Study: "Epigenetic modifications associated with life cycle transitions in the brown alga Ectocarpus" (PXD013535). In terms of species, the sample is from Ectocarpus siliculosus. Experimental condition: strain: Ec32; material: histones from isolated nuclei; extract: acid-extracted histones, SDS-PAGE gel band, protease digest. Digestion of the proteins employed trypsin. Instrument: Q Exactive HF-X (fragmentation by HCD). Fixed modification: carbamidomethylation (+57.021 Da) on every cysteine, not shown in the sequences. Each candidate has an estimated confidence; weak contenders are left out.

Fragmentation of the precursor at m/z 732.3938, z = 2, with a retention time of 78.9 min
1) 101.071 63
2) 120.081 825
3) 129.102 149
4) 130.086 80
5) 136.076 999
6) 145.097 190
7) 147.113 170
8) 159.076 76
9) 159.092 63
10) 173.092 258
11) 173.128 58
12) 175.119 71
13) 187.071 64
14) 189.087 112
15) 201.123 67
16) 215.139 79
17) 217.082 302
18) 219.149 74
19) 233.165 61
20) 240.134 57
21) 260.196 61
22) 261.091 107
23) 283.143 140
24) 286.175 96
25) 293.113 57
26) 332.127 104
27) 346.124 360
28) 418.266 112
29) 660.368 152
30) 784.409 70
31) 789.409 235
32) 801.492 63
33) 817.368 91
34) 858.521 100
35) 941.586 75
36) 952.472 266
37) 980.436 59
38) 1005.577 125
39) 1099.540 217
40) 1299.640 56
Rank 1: SEEIFGPVLM[+15.9949]VVK (prob. 99%)
Formula: C67H110N14O20S | Calculated mass: 1462.7742 Da | Mass error: -0.8 ppm | Bond coverage: 5 of 12 | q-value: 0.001 | Protein match: methylmalonate-semialdehyde dehydrogenase (CoA acylating) (Esi_0032_0021, D7FX05) | Taxon: Ectocarpus siliculosus | Neutral mass: 1462.773 Da | Residues whose order the peaks leave open: S1-E2, F5-G6, P7-V12
Explained peaks: [(147.113, "y1 +K"), (801.492, "y7"), (1005.577, "y9 +FG"), (217.082, "b2 +SE"), (346.124, "b3 +E"), (129.102, "y1-H2O"), (130.086, "y1-NH3"), (941.586, "y9-CH4SO"), (189.087, "a2"), (120.081, "imm F")]